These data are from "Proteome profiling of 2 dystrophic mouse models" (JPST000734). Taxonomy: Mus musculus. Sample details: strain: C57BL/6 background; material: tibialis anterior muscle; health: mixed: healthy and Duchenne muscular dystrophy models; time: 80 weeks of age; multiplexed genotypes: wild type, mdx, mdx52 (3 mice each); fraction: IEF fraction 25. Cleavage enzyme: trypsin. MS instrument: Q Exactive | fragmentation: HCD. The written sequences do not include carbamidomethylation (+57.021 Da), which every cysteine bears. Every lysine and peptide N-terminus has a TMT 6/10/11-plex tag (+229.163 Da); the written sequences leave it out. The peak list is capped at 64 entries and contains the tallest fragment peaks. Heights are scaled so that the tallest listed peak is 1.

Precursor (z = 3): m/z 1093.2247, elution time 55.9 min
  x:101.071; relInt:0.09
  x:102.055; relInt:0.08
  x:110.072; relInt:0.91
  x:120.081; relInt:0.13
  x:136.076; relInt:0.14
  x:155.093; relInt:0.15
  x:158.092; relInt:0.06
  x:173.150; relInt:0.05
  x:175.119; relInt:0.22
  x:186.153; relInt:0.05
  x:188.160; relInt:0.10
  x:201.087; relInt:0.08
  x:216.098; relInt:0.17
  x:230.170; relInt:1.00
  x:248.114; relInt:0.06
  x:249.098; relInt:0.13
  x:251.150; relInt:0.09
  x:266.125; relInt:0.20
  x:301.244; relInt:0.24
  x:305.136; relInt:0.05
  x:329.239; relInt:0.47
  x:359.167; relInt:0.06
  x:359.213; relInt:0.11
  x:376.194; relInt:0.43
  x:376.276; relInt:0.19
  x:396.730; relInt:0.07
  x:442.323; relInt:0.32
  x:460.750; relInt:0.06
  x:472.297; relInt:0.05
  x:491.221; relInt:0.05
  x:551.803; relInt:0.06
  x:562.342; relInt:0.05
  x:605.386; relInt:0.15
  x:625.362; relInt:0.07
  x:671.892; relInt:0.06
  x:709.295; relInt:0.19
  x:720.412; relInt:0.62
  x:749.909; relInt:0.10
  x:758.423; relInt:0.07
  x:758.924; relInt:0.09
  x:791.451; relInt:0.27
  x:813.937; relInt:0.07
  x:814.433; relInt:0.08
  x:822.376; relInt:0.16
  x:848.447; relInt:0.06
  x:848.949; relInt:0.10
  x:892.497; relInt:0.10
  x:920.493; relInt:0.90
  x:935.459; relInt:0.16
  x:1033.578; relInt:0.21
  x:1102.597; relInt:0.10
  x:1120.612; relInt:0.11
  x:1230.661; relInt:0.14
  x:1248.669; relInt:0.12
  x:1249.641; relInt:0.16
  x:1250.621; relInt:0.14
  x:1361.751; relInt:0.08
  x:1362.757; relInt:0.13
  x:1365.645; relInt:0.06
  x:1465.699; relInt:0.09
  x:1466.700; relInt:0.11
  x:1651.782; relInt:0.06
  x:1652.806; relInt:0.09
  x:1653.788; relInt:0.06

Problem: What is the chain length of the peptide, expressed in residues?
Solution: 27 residues in total.

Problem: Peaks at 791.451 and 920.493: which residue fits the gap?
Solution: Observed 129.042, residue mass 129.043, matched to glutamate (E).

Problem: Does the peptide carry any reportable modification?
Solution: The answer is no.

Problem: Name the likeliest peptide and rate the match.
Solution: VLYDAEISQIHQSVTDTNVILSMDNSR
How sure: 0.99

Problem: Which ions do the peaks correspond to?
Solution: 101.071 -> Imm-Q, 102.055 -> Imm-E, 110.072 -> Imm-H, 136.076 -> Imm-Y, 158.092 -> y1-NH3, 175.119 -> y1, 201.087 -> int. AE, 216.098 -> int. SQ, 230.170 -> cleaved tag, 251.150 -> int. IH, 266.125 -> int. HQ, 301.244 -> a1, 329.239 -> b1, 359.167 -> y3-NH3, 376.194 -> y3, 442.323 -> b2, 491.221 -> y4, 605.386 -> b3, 709.295 -> y6, 720.412 -> b4, 749.909 -> b11^2, 791.451 -> b5, 813.937 -> b12^2, 814.433 -> b12^2+i, 822.376 -> y7, 848.447 -> b13-H2O^2, 848.949 -> b13-NH3^2, 892.497 -> a6, 920.493 -> b6, 935.459 -> y8, 1033.578 -> b7, 1102.597 -> b8-H2O, 1120.612 -> b8, 1230.661 -> b9-H2O, 1248.669 -> b9, 1361.751 -> b10, 1362.757 -> b10+i, 1465.699 -> y13, 1466.700 -> y26-NH3^2, 1651.782 -> y15